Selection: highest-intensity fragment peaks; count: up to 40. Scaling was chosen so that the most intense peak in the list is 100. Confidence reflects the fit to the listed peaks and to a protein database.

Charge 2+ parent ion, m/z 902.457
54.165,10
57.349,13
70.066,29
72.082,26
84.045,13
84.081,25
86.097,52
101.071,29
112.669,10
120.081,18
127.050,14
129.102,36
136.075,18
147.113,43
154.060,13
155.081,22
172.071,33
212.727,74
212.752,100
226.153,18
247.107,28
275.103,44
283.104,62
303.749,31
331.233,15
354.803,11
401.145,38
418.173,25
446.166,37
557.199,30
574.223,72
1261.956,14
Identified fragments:
* 70.066 = imm. P
* 72.082 = imm. V
* 84.045 = a_1
* 84.081 = imm. K-NH3
* 86.097 = imm. L/I
* 101.071 = imm. Q
* 129.102 = y_1-H2O
* 136.075 = imm. Y
* 147.113 = y_1
* 155.081 = int PG
* 172.071 = int GN
* 247.107 = a_2
* 275.103 = b_2
* 331.233 = y_3
* 418.173 = a_4
* 446.166 = b_4
* 557.199 = b_5-NH3
* 574.223 = b_5
What it could be:
* (-17.03)-QYGNQPGVGYGIQQALK [probable]
Modifications: cyclisation to pyroglutamate on the N-terminus; Elemental formula: C81H122N22O25; Matched intensity: 57%; Bonds covered: 5 of 16; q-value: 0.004; Precursor neutral mass: 1802.899 Da; Order taken from the database: Q1-Y2, G3-N4, P6-Q14, A15-L16

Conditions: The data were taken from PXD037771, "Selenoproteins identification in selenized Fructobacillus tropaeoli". Sample source (organism): Fructobacillus tropaeoli. Experimental condition: strain: CRL 2034; material: cell-free extract; medium: MRSf; time: 24 h growth; extract: size-exclusion chromatography selenium peak fraction, trypsin digest. Enzyme: trypsin. Peptides were fragmented with HCD and the spectra were recorded on Q Exactive HF.